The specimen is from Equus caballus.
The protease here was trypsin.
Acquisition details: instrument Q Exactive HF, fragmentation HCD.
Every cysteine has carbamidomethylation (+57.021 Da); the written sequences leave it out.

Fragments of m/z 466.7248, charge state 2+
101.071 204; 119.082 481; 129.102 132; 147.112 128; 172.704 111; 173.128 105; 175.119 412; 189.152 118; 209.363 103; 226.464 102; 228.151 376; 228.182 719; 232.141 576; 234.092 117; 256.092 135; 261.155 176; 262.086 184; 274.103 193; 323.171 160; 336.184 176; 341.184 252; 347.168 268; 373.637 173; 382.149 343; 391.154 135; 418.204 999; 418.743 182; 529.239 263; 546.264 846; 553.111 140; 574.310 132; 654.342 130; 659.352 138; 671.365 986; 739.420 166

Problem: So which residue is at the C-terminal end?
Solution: R = arginine.

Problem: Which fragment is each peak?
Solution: y1 at 175.119; y2 at 232.141; y3 at 347.168; y4 at 418.204; y5 at 546.264; y6 at 659.352; b3 at 274.103; y5-NH3 at 529.239; b3-H2O at 256.092; immonium Q at 101.071

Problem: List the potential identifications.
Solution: EGSLQAN[+0.9840]GR (confidence 99%)